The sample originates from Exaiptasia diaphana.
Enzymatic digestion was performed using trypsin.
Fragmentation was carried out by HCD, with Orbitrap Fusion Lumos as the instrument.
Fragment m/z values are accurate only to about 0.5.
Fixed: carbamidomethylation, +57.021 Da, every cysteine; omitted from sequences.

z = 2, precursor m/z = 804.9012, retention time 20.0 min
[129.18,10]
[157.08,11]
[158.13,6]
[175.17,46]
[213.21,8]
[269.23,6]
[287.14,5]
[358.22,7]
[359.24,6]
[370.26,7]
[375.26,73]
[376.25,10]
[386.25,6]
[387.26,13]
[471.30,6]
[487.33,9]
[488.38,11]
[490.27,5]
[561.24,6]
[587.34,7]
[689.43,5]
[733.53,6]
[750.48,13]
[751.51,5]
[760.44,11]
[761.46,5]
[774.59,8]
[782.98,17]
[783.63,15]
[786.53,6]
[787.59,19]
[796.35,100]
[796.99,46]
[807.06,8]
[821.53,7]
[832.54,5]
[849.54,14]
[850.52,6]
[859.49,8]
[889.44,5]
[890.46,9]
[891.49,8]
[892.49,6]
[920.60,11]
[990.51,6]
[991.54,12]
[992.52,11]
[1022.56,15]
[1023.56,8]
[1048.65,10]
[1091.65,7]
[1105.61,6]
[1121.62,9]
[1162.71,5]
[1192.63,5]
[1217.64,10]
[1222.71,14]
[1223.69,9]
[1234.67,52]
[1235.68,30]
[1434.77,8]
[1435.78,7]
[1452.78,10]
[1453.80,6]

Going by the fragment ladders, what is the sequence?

Converting the precursor at m/z 804.9012 (2+) to neutral mass gives 1607.788 Da.

y ions in order from the C-terminus, measured from water plus a proton (19.018):
y1 175.17: +156.15 = R
y3 375.26: +200.09 = tentatively A + E, or L/I + S, or T + V, order unknown
y4 490.27: +115.01 = D
y6 689.43: +199.16 = tentatively A + K/Q, order unknown
y7 760.44: +71.01 = A
y8 859.49: +99.05 = V
y9 1022.56: +163.07 = Y
y10 1121.62: +99.06 = V
y11 1222.71: +101.09 = T
y13 1452.78: +230.07 = tentatively D + D, or E + T, or M + V, order unknown
MH+ minus the last y ion: 156.02 = R

b fragments, read from the N-terminus, starting with one proton (1.007):
b? 387.26: +386.25 = residues not identified by this step
b? 488.38: +101.12 = T
b? 587.34: +98.96 = V
b? 750.48: +163.14 = Y
b? 849.54: +99.06 = V
b? 920.60: +71.06 = A
b? 1048.65: +128.05 = K/Q
b? 1234.67: +186.02 = tentatively W, or A + D, or E + G, or S + V, order unknown
From the final b ion to the whole peptide (MH+ minus water): 356.11 = residues not identified by this step

Between the cleavages of b 1048.65 and y 490.27, by the precursor mass: 70.88 = A

These singly charged ions give only part of the sequence: R[230.07]TVYVA(K/Q)AD[200.09]R.

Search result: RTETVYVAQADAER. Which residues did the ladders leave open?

- TE: calculated 230.090, observed 230.07
- AE: calculated 200.080, observed 200.09
Calculated mass 1607.790 Da; observed 1607.788 Da.

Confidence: confident
Fragment assignments: 175.17 [y1] | 375.26 [y3] | 490.27 [y4] | 689.43 [y6] | 760.44 [y7] | 859.49 [y8] | 1022.56 [y9] | 1121.62 [y10] | 1222.71 [y11] | 1452.78 [y13] | 387.26 [b3] | 488.38 [b4] | 587.34 [b5] | 750.48 [b6] | 849.54 [b7] | 920.60 [b8] | 1048.65 [b9] | 1234.67 [b11] | 287.14 [y2-NH3] | 358.22 [y3-NH3] | 370.26 [b3-NH3] | 471.30 [b4-NH3] | 733.53 [b6-NH3] | 832.54 [b7-NH3] | 1217.64 [b11-NH3] | 129.18 [a1] | 821.53 [a7] | 1091.65 [a10] | 796.35 [p-H2O²⁺] | 376.25 [y3 M+1] | 751.51 [b6 M+1] | 761.46 [y7 M+1] | 850.52 [b7 M+1] | 1023.56 [y9 M+1] | 1223.69 [y11 M+1] | 1235.68 [b11 M+1] | 1453.80 [y13 M+1]